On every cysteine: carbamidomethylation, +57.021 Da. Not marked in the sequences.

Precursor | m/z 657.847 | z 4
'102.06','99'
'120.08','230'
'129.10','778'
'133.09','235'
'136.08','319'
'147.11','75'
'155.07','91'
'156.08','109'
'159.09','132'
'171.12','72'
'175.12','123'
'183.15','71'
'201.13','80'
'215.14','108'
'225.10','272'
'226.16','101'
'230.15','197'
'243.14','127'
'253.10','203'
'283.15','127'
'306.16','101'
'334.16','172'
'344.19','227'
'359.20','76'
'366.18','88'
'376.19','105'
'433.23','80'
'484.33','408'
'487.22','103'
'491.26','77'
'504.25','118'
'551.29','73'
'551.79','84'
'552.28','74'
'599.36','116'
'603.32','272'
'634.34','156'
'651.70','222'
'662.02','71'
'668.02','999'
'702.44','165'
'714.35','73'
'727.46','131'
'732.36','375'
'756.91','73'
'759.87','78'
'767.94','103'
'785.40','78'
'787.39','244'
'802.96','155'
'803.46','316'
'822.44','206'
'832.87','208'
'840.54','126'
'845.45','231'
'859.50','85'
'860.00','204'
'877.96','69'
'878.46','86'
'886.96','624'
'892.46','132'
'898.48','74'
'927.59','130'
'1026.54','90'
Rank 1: WFVKPGDKIEEDEPLLEVQNDK
Conf.: good
Modified residues: none; Chemical formula: C119H182N28O39; Monoisotopic mass: 2627.3119 Da; Share of listed intensity explained: 30%; Backbone bonds with an ion: 9 of 21; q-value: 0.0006; Measured neutral mass: 2627.359 Da
Peak annotations: 102.06 immonium E | 120.08 immonium F | 129.10 y1-H2O | 147.11 y1 | 159.09 immonium W | 306.16 a2 | 334.16 b2 | 376.19 y3 | 433.23 b3 | 487.22 y4-NH3 | 504.25 y4 | 603.32 y5 | 714.35 y6-H2O | 732.36 y6 | 787.39 b13++ | 845.45 y7 | 892.46 b15++

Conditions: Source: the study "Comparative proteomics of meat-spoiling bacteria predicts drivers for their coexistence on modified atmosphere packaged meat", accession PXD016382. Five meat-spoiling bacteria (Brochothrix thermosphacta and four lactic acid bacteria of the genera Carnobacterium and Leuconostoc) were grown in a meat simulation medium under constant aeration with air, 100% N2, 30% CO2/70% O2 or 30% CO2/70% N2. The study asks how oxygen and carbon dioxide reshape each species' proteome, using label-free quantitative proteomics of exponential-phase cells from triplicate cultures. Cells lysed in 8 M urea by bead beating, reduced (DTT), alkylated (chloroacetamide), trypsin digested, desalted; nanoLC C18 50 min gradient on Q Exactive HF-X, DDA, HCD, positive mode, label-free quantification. Experimental condition: material: bacterial cells; medium: meat simulation medium; time: exponential growth phase. Digestion: trypsin. Instrument used: Q Exactive HF-X. Fragmentation used: HCD.